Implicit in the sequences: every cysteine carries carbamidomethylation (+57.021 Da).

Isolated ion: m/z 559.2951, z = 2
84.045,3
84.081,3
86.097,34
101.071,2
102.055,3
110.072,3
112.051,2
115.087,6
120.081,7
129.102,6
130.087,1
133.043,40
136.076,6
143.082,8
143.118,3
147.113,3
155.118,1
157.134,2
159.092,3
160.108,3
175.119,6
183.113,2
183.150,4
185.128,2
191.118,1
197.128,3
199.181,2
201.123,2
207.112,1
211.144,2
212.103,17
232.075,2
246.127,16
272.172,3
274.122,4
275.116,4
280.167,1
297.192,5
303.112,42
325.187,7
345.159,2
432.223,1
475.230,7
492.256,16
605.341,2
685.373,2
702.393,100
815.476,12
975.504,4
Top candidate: AACLPLPGYR (99%)
Modified residues: only the fixed ones
Cleavages seen: 6 of 9
Source protein: Plastin-2 (Lcp1, Q61233)
Taxon: Mus musculus
Observed mass: 1116.576 Da
Ions assigned: y1 = 175.119, y4 = 492.256, y5 = 605.341, y6 = 702.393, y7 = 815.476, y8 = 975.504, b2 = 143.082, b3 = 303.112, y4-NH3 = 475.230, y6-NH3 = 685.373, a2 = 115.087, a3 = 275.116, internal-LP-CO = 183.150, internal-LP = 211.144, internal-AC = 232.075, internal-CL-CO = 246.127, internal-CL = 274.122, internal-ACL = 345.159, imm. L/I = 86.097, imm. C(cam) = 133.043, imm. Y = 136.076

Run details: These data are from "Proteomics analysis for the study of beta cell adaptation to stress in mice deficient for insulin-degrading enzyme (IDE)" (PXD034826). Organism(s): Mus musculus. Experimental condition: strain: NOD; material: pancreatic islets. Protein cleavage by trypsin. MS/MS acquired on timsTOF. Note that fragments of known charge are reported as if singly charged.